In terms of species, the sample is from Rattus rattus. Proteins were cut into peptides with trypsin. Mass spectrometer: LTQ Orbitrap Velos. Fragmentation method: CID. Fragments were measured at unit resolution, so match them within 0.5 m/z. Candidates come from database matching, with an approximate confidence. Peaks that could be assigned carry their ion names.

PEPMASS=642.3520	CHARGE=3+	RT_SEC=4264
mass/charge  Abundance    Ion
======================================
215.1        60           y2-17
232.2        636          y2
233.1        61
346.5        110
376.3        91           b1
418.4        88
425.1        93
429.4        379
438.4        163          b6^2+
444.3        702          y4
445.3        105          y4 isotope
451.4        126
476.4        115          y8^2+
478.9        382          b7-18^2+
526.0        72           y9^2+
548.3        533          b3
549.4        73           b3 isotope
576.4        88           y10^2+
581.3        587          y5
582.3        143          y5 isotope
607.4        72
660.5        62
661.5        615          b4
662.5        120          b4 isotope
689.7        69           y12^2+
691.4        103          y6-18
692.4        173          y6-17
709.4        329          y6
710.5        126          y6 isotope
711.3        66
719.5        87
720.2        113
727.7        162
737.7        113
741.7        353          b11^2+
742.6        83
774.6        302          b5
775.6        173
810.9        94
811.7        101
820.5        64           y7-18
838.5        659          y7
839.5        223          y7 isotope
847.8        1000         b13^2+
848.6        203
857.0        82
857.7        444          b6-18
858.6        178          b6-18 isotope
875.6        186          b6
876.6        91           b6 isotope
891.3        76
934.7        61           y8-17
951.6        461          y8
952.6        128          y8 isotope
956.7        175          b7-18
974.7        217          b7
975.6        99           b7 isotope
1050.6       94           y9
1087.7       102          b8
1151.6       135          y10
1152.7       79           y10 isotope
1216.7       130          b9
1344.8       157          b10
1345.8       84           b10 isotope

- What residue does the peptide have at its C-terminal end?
  R, arginine.

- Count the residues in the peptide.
  Its length is 15 residues.

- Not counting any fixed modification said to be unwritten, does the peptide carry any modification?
  Yes, it bears an iTRAQ 8-plex tag on the N-terminus.

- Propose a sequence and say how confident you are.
  [iTRAQ8plex]-AGDIITVLEQHPDGR
Match confidence: 0.99
Other possibilities: none found

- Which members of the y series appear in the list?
  y2, y4, y5, y6, y7, y8, y9, y10 and y12.

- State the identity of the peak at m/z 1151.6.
  m/z 1151.6 is identified as y10, representing the last 10 residues (TVLEQHPDGR), charge 1+.

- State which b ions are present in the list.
  b1, b3, b4, b5, b6, b7, b8, b9, b10, b11 and b13.

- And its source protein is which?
  Caskin-1 (Caskin1, Q8VHK2, Rattus norvegicus), residues 305 to 319.